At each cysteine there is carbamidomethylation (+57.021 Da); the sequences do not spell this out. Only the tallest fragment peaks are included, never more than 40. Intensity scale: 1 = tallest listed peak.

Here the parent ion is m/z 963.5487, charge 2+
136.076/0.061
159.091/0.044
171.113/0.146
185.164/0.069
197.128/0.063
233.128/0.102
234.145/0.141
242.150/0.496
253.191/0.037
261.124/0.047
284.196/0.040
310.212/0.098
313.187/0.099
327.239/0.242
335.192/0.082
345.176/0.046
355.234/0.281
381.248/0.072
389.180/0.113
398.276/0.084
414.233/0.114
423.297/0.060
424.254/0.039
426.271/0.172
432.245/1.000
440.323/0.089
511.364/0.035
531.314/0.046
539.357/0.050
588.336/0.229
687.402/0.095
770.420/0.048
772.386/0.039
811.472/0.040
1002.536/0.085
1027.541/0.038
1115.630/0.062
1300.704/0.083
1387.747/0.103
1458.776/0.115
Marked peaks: y2 +SK 234.145 | y3 +T 335.192 | y4 +P 432.245 | y5 +V 531.314 | y6 +G 588.336 | y7 +V 687.402 | y10 +SDI 1002.536 | y11 +L 1115.630 | y13 +GQ 1300.704 | y14 +S 1387.747 | y15 +A 1458.776 | b2 +LG 171.113 | b3 +A 242.150 | b4 +L 355.234 | b6 +LA 539.357 | b9 +SGQ 811.472 | y4-H2O 414.233 | a4 327.239 | a6 511.364 | int VP 197.128
Top hit: LGALLASGQLSDIVGVPTSK
Chance of being right: 99%
Other candidates: nothing close
Modified residues: none | Chemical formula: C85H148N22O28 | Calculated monoisotopic mass: 1925.0833 Da | Mass error: -0.3 ppm | Matched intensity: 72% | Bonds covered: 14 of 19 | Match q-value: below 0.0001 | Observed mass: 1925.083 Da | Stretches of unproven order: L1-G2, G8-Q9, S11-I13, S19-K20

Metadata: The origin of the sample is Glycine max. The digest was prepared with trypsin. MS used: Q Exactive HF.